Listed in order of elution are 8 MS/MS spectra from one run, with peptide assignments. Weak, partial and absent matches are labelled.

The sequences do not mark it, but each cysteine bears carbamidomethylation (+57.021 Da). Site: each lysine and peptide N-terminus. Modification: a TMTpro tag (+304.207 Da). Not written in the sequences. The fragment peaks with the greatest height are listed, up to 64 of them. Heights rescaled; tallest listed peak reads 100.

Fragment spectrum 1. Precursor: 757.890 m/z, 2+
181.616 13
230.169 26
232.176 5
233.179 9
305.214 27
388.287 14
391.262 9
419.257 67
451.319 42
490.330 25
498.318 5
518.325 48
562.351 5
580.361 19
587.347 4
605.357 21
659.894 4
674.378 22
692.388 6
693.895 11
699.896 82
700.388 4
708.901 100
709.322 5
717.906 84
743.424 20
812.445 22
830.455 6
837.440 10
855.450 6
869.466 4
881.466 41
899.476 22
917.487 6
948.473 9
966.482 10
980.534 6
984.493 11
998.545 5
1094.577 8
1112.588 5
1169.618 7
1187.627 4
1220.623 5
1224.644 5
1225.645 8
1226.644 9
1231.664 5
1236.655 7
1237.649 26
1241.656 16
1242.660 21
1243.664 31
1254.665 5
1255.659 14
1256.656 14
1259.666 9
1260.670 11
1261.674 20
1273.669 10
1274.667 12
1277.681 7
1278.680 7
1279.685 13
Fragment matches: 305.214 whole tag; 391.262 a1; 419.257 b1; 451.319 y1; 490.330 a2; 518.325 b2; 562.351 y2-H2O; 580.361 y2; 587.347 b3-H2O; 605.357 b3; 674.378 b4-H3PO4; 708.901 prec-H3PO4++; 743.424 y3; 812.445 y4-H3PO4; 837.440 b5-H3PO4; 899.476 y5-H3PO4; 966.482 b6-H3PO4; 998.545 y6-H3PO4
Peptide call: NVSS(ph)YEK [highly likely]
Calculated monoisotopic mass: 1513.7675 Da | Source protein: Protein kinase C and casein kinase substrate in neurons protein 2 (PACSIN2, Q9UNF0) | Protein's organism: Homo sapiens

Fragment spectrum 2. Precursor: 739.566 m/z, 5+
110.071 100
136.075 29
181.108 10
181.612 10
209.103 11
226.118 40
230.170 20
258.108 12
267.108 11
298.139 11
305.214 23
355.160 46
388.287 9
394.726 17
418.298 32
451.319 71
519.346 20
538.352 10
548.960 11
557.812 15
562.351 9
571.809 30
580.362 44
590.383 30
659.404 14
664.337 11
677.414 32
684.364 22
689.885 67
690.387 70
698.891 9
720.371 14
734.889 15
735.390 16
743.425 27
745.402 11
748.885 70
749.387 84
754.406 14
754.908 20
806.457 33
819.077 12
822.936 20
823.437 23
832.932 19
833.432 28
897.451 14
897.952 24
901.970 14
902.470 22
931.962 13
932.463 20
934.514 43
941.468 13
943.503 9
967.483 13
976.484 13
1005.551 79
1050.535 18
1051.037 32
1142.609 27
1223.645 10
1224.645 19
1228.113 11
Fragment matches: 110.071 H immonium; 136.075 Y immonium; 181.108 internal AH-CO; 209.103 internal AH; 226.118 internal PQ; 258.108 internal EQ; 267.108 internal HE; 298.139 internal EPA; 305.214 whole tag; 355.160 internal PQE; 418.298 b1; 451.319 y1; 519.346 b2; 562.351 y2-H2O; 571.809 b8++; 580.362 y2; 590.383 b3; 659.404 b4-H2O; 677.414 b4; 684.364 b10++; 689.885 y9-H3PO4++; 690.387 y9-H3PO4++ M+1; 743.425 y3; 748.885 b11++; 749.387 b11++ M+1; 754.406 y10-H3PO4++; 754.908 y10-H3PO4++ M+1; 806.457 b5; 822.936 y11-H3PO4++; 823.437 y11-H3PO4++ M+1; 832.932 b13++; 833.432 b13++ M+1; 897.451 b14++; 897.952 b14++ M+1; 901.970 y13-H3PO4++; 902.470 y13-H3PO4++ M+1; 931.962 b15-H2O++; 932.463 b15-NH3++; 934.514 b6; 943.503 y5; 967.483 b16-H2O++; 976.484 b16++; 1005.551 b7; 1050.535 y16-H3PO4++; 1051.037 y16-H3PO4++ M+1; 1142.609 b8
Peptide call: LTASEQAHPQEPAESAHEPRLS(ph)AEYEK [highly likely]
Calculated monoisotopic mass: 3692.7969 Da | Source protein: A-kinase anchor protein 12 (AKAP12, Q02952) | Protein's organism: Homo sapiens

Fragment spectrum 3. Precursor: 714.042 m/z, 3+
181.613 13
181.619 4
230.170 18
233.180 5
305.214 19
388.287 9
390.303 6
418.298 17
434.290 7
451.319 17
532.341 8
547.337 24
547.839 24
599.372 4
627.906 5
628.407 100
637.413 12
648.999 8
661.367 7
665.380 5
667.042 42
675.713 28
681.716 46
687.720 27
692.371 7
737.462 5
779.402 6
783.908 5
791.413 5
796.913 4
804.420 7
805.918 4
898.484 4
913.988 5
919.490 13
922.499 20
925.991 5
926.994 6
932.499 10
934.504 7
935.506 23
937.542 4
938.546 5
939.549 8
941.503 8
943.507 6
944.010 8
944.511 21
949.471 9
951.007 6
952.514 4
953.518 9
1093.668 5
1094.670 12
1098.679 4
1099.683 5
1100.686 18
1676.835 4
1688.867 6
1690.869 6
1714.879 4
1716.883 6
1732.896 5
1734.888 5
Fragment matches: 305.214 whole tag; 390.303 a1; 418.298 b1; 434.290 y4++; 451.319 y1; 532.341 b2; 547.337 y6++; 547.839 y6++ M+1; 692.371 b3; 737.462 y3-NH3; 779.402 b4; 949.471 b6-H3PO4; 1093.668 y6
Peptide call: LNCSTS(ph)PEIFRK [more likely than not] or LNCST(ph)SPEIFRK [less likely]
Same sequence; the site is what is uncertain.
Source protein: La-related protein 6 (LARP6, Q9BRS8) | Protein's organism: Homo sapiens

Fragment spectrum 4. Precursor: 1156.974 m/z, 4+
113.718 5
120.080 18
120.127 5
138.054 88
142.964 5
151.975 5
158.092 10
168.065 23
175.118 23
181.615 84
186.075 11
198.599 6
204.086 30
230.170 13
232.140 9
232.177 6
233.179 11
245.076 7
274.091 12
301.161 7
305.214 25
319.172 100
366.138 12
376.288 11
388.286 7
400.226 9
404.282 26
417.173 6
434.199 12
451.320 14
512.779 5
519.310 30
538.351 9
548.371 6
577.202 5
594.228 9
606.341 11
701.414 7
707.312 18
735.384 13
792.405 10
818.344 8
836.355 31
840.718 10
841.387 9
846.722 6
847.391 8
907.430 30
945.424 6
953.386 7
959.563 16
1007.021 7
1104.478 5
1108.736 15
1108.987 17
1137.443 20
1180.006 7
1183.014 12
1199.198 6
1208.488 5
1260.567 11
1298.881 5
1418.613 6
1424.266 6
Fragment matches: 120.080 F immonium; 158.092 y1-NH3; 175.118 y1; 232.140 y2; 245.076 internal DE; 301.161 y3-H2O; 305.214 whole tag; 319.172 y3; 376.288 a1; 404.282 b1; 417.173 y4-NH3; 434.199 y4; 519.310 b2; 577.202 y5-NH3; 594.228 y5; 606.341 b3; 707.312 y6; 735.384 b4; 792.405 b5; 818.344 y7-H2O; 836.355 y7; 907.430 b6; 1137.443 y10
Peptide call: VDSEGDFS(ph)ENDDAAGDFRS(ph)GDEEFKGEDELCDSGR [highly likely]
Calculated monoisotopic mass: 4623.8668 Da | Source protein: A-kinase anchor protein 8 (AKAP8, O43823) | Protein's organism: Homo sapiens

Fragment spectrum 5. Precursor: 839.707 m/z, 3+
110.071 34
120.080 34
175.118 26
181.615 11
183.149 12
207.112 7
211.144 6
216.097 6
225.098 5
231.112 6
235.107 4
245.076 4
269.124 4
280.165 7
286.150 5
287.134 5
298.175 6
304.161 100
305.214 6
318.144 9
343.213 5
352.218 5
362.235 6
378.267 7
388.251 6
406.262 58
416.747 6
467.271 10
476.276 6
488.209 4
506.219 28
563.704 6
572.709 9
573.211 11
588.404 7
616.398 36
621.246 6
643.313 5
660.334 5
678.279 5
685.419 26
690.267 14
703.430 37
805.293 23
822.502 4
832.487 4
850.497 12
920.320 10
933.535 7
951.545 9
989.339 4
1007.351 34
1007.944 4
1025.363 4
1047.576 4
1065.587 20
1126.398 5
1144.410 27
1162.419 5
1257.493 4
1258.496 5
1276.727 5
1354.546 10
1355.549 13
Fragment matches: 110.071 H immonium; 120.080 F immonium; 175.118 y1; 183.149 internal PL-CO; 207.112 internal SF-CO; 211.144 internal PL; 216.097 internal TN; 225.098 internal HS; 235.107 internal SF; 245.076 internal DE; 280.165 internal PLS-H2O; 286.150 y2-H2O; 287.134 y2-NH3; 298.175 internal PLS; 304.161 y2; 305.214 whole tag; 378.267 a1; 406.262 b1; 488.209 y4-H2O; 506.219 y4; 572.709 y10-H3PO4++; 573.211 y10-H3PO4++ M+1; 588.404 a3; 616.398 b3; 621.246 y5; 660.334 internal PLSFTN; 685.419 b4-H2O; 690.267 y6-H3PO4; 703.430 b4; 805.293 y7-H3PO4; 822.502 a5; 832.487 b5-H2O; 850.497 b5; 920.320 y8-H3PO4; 933.535 b6-H2O; 951.545 b6; 1007.351 y9-H3PO4; 1047.576 b7-H2O; 1065.587 b7; 1144.410 y10-H3PO4; 1257.493 y11-H3PO4; 1258.496 y11-H3PO4 M+1; 1354.546 y12-H3PO4; 1355.549 y12-H3PO4 M+1
Peptide call: TPLSFTNPLHSDDS(ph)DSDER [almost certain]
Calculated monoisotopic mass: 2516.1029 Da | Source protein: Tyrosine-protein phosphatase non-receptor type 12 (PTPN12, Q05209) | Protein's organism: Homo sapiens

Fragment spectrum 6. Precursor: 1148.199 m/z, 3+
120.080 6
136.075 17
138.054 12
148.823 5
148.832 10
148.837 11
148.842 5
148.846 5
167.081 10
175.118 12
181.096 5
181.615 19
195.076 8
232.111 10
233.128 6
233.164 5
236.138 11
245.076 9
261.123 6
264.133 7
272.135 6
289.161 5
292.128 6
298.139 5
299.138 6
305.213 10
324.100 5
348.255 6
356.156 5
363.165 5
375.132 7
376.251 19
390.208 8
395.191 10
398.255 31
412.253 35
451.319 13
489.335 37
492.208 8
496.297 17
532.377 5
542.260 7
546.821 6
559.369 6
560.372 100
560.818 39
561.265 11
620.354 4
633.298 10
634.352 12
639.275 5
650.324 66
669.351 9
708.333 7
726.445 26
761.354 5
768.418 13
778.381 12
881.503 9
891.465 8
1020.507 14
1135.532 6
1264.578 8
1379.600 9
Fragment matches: 120.080 F immonium; 136.075 Y immonium; 175.118 y1; 233.128 internal PY-CO; 245.076 internal DE; 261.123 internal PY; 272.135 y2-NH3; 289.161 y2; 298.139 internal PAE; 305.213 whole tag; 324.100 internal YC; 348.255 a1; 375.132 internal CVD; 376.251 b1; 390.208 y3; 395.191 internal PPAE; 489.335 b2; 532.377 a3; 542.260 internal PPAEF; 560.372 b3; 633.298 y5-NH3; 650.324 y5; 726.445 b5-H3PO4; 761.354 y6-NH3; 778.381 y6; 891.465 y7; 1020.507 y8; 1135.532 y9; 1264.578 y10; 1379.600 y11
Peptide call: ALAPS(ph)PPAEFIYYCVDEDELQPYTNR [almost certain]
Calculated monoisotopic mass: 3441.5801 Da | Source protein: Methyl-CpG-binding domain protein 1 (MBD1, Q9UIS9) | Protein's organism: Homo sapiens

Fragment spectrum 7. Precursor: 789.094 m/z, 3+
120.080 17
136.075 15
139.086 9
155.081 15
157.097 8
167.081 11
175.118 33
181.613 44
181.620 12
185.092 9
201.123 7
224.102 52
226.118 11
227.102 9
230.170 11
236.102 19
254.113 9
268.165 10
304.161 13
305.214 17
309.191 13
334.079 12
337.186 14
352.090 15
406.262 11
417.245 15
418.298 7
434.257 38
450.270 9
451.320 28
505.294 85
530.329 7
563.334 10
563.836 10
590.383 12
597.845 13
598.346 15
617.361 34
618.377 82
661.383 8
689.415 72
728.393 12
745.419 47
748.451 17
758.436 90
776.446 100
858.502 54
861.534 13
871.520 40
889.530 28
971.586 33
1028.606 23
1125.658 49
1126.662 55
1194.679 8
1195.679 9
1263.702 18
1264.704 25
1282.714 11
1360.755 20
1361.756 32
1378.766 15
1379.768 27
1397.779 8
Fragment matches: 155.081 internal PG; 157.097 internal PS-CO; 167.081 internal PS-H2O; 175.118 y1; 185.092 internal PS; 201.123 internal SL; 268.165 internal PGL; 304.161 y2; 305.214 whole tag; 334.079 internal PSS(ph)-H2O; 352.090 internal PSS(ph); 406.262 a1; 417.245 y3; 434.257 b1; 505.294 b2; 530.329 y4; 563.334 y10++; 563.836 y10++ M+1; 590.383 a3; 597.845 y11-H3PO4++; 598.346 y11-H3PO4++ M+1; 617.361 y5; 618.377 b3; 689.415 b4; 728.393 y6-NH3; 745.419 y6; 748.451 a5; 758.436 b5-H2O; 776.446 b5; 858.502 y7; 861.534 a6; 871.520 b6-H2O; 889.530 b6; 971.586 y8; 1028.606 y9; 1125.658 y10; 1126.662 y10 M+1; 1194.679 y11-H3PO4; 1195.679 y11-H3PO4 M+1; 1378.766 y13-H3PO4
Peptide call: EALASLPSS(ph)PGLLQSLLER [highly likely]
Calculated monoisotopic mass: 2364.2626 Da | Source protein: Lysine-specific demethylase 5C (KDM5C, P41229) | Protein's organism: Homo sapiens

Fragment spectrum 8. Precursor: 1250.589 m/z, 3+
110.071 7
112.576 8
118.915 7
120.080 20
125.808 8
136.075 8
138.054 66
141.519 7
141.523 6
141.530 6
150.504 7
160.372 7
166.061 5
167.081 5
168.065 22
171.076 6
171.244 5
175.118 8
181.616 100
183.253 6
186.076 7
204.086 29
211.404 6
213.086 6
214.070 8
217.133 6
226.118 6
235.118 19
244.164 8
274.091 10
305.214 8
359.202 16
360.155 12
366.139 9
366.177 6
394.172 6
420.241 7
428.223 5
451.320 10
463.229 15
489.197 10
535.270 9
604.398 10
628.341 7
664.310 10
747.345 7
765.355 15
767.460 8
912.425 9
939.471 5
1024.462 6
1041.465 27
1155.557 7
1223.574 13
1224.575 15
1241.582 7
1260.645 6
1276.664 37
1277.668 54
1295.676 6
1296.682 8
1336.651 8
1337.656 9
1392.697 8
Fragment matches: 110.071 H immonium; 120.080 F immonium; 136.075 Y immonium; 175.118 y1; 305.214 whole tag; 359.202 y3; 360.155 internal PFD; 366.177 internal HLD; 420.241 b1; 428.223 y4-H3PO4; 463.229 internal PHLD; 489.197 internal PFDE; 535.270 b2; 628.341 y6-H3PO4; 664.310 b3; 747.345 b4-H2O; 765.355 b4; 912.425 b5; 1041.465 b6; 1223.574 b8-H2O; 1224.575 b8-H2O M+1; 1241.582 b8; 1276.664 y11-H3PO4; 1277.668 y11-H3PO4 M+1; 1336.651 b9-H2O; 1337.656 b9-H2O M+1
Peptide call: DDETFEISIPFDEAPHLDPQIFYSLS(ph)PSR [highly likely]
Calculated monoisotopic mass: 3748.7510 Da | Source protein: Coiled-coil domain-containing protein 106 (CCDC106, Q9BWC9) | Protein's organism: Homo sapiens

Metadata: The sample was prepared from Homo sapiens. Cleaved with trypsin. MS instrument: Orbitrap Eclipse | fragmentation: HCD.